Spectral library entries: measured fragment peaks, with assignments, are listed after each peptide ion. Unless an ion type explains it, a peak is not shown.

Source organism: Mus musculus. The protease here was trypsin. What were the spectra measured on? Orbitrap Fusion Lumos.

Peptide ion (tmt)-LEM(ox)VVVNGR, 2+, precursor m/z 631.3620
158.093(6) <y1-NH3>,
175.119(17) <y1>,
230.170(75) <cleaved tag>,
232.141(3) <y2>,
315.260(11) <a1>,
329.157(6) <y3-NH3>,
343.255(14) <b1>,
444.302(6) <a2>,
472.297(10) <b2>,
544.321(3) <y5>,
555.334(8) <b3-CH4SO>,
599.361(100) <precursor-CH4SO^2>,
619.332(4) <b3>,
643.389(6) <y6>,
654.402(14) <b4-CH4SO>,
718.400(4) <b4>,
726.426(12) <y7-CH4SO>,
753.471(15) <b5-CH4SO>,
817.470(3) <b5>,
852.540(4) <b6-CH4SO>,
855.468(14) <y8-CH4SO>
Reliability: high, 99%

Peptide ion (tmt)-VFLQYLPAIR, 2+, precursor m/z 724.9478
120.081(26) <imm(F)>,
136.076(20) <imm(Y)>,
141.103(6) <PA-CO internal>,
158.093(7) <y1-NH3>,
169.098(18) <PA internal>,
175.119(40) <y1>,
185.129(3) <AI internal>,
230.171(100) <cleaved tag>,
233.166(5) <FL-CO internal>,
242.151(8) <LQ internal>,
261.161(4) <FL internal>,
264.135(3) <QY-CO internal>,
271.177(12) <y2-NH3>,
282.182(8) <LPA internal>,
288.204(4) <y2>,
292.130(4) <QY internal>,
301.245(33) <a1>,
329.240(37) <b1>,
342.215(4) <y3-NH3>,
389.220(12) <FLQ internal>,
405.215(7) <LQY internal>,
439.268(23) <y4-NH3>,
456.294(21) <y4>,
476.308(30) <b2>,
552.283(4) <FLQY internal>,
552.352(3) <y5-NH3>,
561.398(5) <a3>,
569.379(6) <y5>,
589.393(24) <b3>,
689.457(6) <a4>,
717.452(46) <b4>,
732.443(8) <y6>,
843.477(2) <y7-NH3>,
852.520(7) <a5>,
860.501(9) <y7>,
880.515(25) <b5>,
973.585(9) <y8>,
993.599(10) <b6>,
1120.654(20) <y9>
Reliability: high, 99%

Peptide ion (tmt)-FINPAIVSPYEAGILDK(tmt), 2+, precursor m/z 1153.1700
169.097(14) <PA internal>,
212.103(8) <NP internal>,
230.170(100) <cleaved tag>,
282.182(10) <PAI internal>,
293.113(6) <YE internal>,
349.244(30) <a1>,
376.276(55) <y1>,
377.239(75) <b1>,
462.328(12) <a2>,
490.323(29) <b2>,
491.303(8) <y2>,
604.366(45) <b3>,
701.419(9) <b4>,
744.463(9) <a5>,
772.456(31) <b5>,
774.492(8) <y5>,
845.529(8) <y6>,
885.539(19) <b6>,
984.611(7) <b7>,
1071.637(6) <b8>,
1234.688(7) <y9>,
1235.689(8) <y9 13C>
Reliability: high, 99%

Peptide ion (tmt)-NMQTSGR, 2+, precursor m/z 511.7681
157.109(6) <y1-H2O>,
158.093(69) <y1-NH3>,
175.119(100) <y1>,
215.114(26) <y2-NH3>,
230.171(93) <cleaved tag>,
232.141(14) <y2>,
260.107(12) <MQ internal>,
302.147(23) <y3-NH3>,
316.219(16) <a1>,
319.173(13) <y3>,
344.214(67) <b1>,
403.195(10) <y4-NH3>,
420.221(16) <y4>,
447.260(23) <a2>,
475.255(59) <b2>,
502.762(8) <precursor-H2O^2>,
503.255(15) <precursor-NH3^2>,
531.254(10) <y5-NH3>,
548.280(15) <y5>,
575.318(17) <a3>,
603.313(58) <b3>,
676.367(10) <a4>,
679.321(24) <y6>,
686.350(11) <b4-H2O>,
704.361(31) <b4>,
763.398(9) <a5>,
773.383(7) <b5-H2O>,
791.393(16) <b5>
Reliability: high, 99%